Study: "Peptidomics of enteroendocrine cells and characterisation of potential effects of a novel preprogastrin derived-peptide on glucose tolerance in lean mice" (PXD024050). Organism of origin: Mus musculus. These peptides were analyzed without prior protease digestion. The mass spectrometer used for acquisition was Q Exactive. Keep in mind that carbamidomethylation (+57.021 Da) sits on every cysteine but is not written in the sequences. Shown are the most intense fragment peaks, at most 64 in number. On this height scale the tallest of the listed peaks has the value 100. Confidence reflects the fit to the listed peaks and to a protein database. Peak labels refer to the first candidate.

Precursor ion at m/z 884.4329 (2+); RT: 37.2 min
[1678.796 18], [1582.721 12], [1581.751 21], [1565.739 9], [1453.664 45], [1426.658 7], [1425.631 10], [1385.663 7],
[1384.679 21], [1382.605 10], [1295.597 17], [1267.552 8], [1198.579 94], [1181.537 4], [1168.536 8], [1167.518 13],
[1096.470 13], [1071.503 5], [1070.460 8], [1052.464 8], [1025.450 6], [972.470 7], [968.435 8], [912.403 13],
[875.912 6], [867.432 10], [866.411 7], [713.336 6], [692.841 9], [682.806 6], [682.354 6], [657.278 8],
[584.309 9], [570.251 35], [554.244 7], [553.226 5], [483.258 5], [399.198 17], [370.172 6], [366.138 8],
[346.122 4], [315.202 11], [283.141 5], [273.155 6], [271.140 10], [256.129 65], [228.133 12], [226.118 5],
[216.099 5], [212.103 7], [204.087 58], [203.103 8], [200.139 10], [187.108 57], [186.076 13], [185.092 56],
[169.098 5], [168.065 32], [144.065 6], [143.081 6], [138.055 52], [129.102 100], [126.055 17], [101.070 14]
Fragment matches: 101.070 is imm(Q), 169.098 is y2-H2O, 185.092 is b2, 187.108 is y2, 228.133 is a3, 256.129 is b3, 271.140 is internal AAQ, 315.202 is y3, 584.309 is y6-NH3, 682.806 is b14-H2O++, 692.841 is y14++, 875.912 is parent-NH3++, 968.435 is b9, 1025.450 is b10, 1167.518 is b12, 1295.597 is b13, 1382.605 is b14, 1384.679 is y14, 1453.664 is b15, 1565.739 is y16-H2O, 1581.751 is b16, 1678.796 is b17
What it could be:
1. (ac)-AAAQPESRDGAAQSAKPA (very high, 99%)
Modifications: acetylation on the N-terminus; Chemical formula: C72H118N24O28; Monoisotopic mass: 1766.8547 Da; Mass error: -2.0 ppm; Share of listed intensity explained: 39%; Bond coverage: 11 of 17; Protein's organism: Mus musculus